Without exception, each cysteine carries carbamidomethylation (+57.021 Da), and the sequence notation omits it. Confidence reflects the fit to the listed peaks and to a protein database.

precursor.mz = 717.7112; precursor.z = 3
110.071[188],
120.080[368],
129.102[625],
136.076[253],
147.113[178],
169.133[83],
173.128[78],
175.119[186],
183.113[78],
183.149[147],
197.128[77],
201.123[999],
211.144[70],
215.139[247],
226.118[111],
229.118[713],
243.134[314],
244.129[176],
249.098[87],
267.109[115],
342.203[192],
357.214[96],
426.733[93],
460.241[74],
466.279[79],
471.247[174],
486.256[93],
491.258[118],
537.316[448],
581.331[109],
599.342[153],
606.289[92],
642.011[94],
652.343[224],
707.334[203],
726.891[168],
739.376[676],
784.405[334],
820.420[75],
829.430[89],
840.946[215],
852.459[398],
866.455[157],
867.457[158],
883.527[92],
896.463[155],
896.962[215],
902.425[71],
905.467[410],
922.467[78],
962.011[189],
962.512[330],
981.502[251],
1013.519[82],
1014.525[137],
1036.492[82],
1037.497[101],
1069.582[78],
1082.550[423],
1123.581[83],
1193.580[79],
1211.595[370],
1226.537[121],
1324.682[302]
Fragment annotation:
136.08: imm Y
175.12: y1
201.12: a2
215.14: int IE-CO
229.12: b2
243.13: int IE
244.13: int DK
342.20: b3
357.21: int IDK
426.73: y7^2
466.28: y3
471.25: b4
486.26: int EIDK
491.26: y8^2
537.32: y4
652.34: y5
726.89: y12^2
739.38: y6
784.41: y13^2
840.95: y14^2
852.46: y7
896.46: y15-H2O^2
896.96: y15-NH3^2
905.47: y15^2
962.01: y16^2
962.51: y16^2 iso1
981.50: y8
1069.58: b9
1082.55: y9
1193.58: y10-H2O
1211.60: y10
1324.68: y11
Rank 1: DLIEIDKLETELSDAKYR [confident]
Modified residues: none
Explained intensity: 68%
Stretches of unproven order: D1-L2, K16-Y17

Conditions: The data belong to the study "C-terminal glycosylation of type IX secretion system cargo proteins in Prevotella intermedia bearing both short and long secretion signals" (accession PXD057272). The analysed material came from Prevotella intermedia ATCC 25611 = DSM 20706. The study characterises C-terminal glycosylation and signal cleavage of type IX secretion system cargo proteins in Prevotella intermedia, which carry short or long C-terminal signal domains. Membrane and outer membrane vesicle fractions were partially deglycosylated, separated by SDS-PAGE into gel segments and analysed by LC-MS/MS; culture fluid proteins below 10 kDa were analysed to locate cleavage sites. Sample details: strain: ATCC 25611; medium: brain-heart infusion and tryptic soy broth with hemin, vitamin K and cysteine; time: 24 h growth. Proteins were proteolysed with trypsin. The instrument used was Orbitrap Fusion Lumos.